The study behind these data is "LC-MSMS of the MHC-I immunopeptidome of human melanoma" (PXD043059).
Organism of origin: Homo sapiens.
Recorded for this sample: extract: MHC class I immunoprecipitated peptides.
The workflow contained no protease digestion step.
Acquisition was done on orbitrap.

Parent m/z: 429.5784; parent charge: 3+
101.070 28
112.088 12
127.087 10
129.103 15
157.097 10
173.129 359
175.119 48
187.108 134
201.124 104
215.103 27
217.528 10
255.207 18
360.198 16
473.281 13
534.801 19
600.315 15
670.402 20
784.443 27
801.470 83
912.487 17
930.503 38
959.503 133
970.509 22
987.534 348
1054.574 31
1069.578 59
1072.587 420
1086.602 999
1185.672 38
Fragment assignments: y1 +R 175.119 | y7 801.470 | y9 +GE 987.534 | y10 +V 1086.602 | y11 +V 1185.672 | b2 +TV 201.124 | y6-NH3 670.402 | y7-NH3 784.443 | y9-NH3 970.509 | y10-NH3 1069.578 | y10-H2O++ 534.801 | a2 173.129 | internal VG-CO 129.103 | internal VG 157.097 | internal SV 187.108 | Imm-R-NH3 112.088
Assignment: TVVGENGSVLRR (0.99)
PTMs: none | Bond coverage: 5 of 11 | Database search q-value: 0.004 | Protein: Inner centromere protein (INCENP, Q9NQS7) | Protein positions: 112-123 | Protein's organism: Homo sapiens | Neutral mass: 1285.713 Da | Stretches of unproven order: G4-E5, N6-R11
Likely interfering peptide: DVISRNEIQGR, charge 3, m/z 429.57; its peaks: b2 215.103 | y3 360.198 | y4 473.281 | y8 959.503 | y9 1072.587